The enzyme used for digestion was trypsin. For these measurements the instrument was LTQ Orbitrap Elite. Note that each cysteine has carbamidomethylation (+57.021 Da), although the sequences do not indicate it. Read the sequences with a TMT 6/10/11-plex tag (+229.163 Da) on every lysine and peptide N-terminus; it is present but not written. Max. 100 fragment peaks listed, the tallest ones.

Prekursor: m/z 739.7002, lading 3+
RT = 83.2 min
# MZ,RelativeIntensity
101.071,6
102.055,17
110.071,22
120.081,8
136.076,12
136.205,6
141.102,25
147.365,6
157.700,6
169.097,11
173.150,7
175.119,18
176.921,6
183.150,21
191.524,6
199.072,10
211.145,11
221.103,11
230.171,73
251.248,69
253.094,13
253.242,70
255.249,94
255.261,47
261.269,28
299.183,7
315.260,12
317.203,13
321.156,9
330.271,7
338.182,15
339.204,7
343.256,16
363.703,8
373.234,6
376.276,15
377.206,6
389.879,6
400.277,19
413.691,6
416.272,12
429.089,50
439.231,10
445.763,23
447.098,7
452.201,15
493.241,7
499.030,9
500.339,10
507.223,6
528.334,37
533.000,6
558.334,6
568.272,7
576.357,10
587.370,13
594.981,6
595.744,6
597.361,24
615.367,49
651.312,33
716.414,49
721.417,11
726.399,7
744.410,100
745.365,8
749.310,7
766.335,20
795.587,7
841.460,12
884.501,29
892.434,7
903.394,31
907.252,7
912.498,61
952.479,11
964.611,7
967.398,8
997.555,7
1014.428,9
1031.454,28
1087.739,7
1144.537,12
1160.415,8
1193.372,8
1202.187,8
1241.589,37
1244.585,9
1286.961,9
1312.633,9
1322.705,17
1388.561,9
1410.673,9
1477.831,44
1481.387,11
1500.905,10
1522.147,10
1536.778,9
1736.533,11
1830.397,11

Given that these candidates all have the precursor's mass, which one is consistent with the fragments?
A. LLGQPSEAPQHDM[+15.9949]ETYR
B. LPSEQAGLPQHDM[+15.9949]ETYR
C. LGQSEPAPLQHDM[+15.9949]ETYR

C. Compare the matched b and y ions: 6 for A, 7 for B and 12 for C.

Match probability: 99%
Peak assignments: 175.119: y1; 338.182: y2; 439.231: y3; 568.272: y4; 967.398: y7; 343.256: b1; 400.277: b2; 528.334: b3; 615.367: b4; 744.410: b5; 841.460: b6; 912.498: b7; 321.156: y2-17; 651.312: y5-64; 766.335: y6-64; 903.394: y7-64; 1031.454: y8-64; 1144.537: y9-64; 1241.589: y10-64; 1312.633: y11-64; 597.361: b4-18; 726.399: b5-18; 315.260: a1; 500.339: a3; 587.370: a4; 716.414: a5; 884.501: a7; 339.204: internal-PLQ; 101.071: imm(Q); 102.055: imm(E); 110.071: imm(H); 136.076: imm(Y); 230.171: tag ion